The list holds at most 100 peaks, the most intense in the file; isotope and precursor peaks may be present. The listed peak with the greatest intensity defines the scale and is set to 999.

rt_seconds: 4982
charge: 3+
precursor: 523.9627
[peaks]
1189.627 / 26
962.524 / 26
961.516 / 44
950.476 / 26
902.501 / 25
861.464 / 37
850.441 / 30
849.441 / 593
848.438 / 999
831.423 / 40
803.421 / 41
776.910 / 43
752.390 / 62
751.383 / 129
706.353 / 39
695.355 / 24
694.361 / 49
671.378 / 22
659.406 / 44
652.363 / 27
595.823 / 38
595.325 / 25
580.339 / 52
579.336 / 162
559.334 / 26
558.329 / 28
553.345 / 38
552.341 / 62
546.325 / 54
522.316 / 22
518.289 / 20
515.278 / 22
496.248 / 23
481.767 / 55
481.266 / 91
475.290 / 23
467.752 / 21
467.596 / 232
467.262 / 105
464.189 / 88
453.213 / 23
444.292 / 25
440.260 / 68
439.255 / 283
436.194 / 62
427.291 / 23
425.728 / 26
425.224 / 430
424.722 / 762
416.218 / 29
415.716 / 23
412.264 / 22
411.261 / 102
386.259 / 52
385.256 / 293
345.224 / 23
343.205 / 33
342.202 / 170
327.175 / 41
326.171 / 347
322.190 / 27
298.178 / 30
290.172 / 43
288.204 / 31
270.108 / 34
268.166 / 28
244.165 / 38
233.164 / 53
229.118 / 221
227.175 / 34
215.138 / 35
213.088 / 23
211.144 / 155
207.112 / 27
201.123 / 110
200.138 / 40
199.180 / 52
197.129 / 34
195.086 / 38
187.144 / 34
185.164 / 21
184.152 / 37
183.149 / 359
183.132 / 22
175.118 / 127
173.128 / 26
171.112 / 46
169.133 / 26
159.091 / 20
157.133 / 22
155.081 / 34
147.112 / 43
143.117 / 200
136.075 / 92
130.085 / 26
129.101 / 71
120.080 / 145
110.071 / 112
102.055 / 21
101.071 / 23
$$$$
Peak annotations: 175.118 y1 +R, 288.204 y2 +L, 385.256 y3 +P, 522.316 y4 +H, 579.336 y5 +G, 290.172 y5(2+), 694.361 y6 +D, 751.383 y7 +G, 848.438 y8 +P, 424.722 y8(2+), 961.516 y9 +I, 481.266 y9(2+), 1189.627 y11 +DL, 595.325 y11(2+), 467.262 y13(3+) +PL, 171.112 b2 +GL, 268.166 b3 +P, 831.423 y8-NH3, 415.716 y8-H2O(2+), 143.117 a2, 518.289 precursor-NH3(3+), 155.081 int(PG), 183.149 int(LP-CO), 195.086 int(GH), 199.180 int(LI-CO), 201.123 int(LD-CO), 211.144 int(LP), 227.175 int(LI), 229.118 int(LD), 270.108 int(PGD), 326.171 int(PLD), 342.202 int(LDL), 439.255 int(LPLD), 464.189 int(PGDGH), 552.341 int(PLDLI), 110.071 immonium H, 184.152 int(LP-CO)+i, 327.175 int(PLD)+i, 343.205 int(LDL)+i, 386.259 y3+i, 425.224 y8(2+)+i, 425.728 y8(2+)+2i, 440.260 int(LPLD)+i, 481.767 y9(2+)+i, 553.345 int(PLDLI)+i, 580.339 y5+i, 752.390 y7+i, 849.441 y8+i, 850.441 y8+2i, 962.524 y9+i
Peptide: GLPLDLIPGDGHPLR
P(correct): 0.99
Mods: none | Precursor mass error: -0.8 ppm | Intensity explained: 78% | Backbone bonds with an ion: 12 of 14 | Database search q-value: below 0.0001 | Protein match: Kinesin motor domain-containing protein (TGME49_267370, S8EYX5) | Observed mass: 1568.866 Da | Order taken from the database: G1-L2, D5-L6

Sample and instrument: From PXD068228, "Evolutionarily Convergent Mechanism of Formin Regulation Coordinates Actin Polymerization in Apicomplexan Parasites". Sample organism: Toxoplasma gondii ME49. Experimental condition: strain: ME49; extract: in-gel tryptic digest. Digestion was done with trypsin. Instrument used: Orbitrap Eclipse.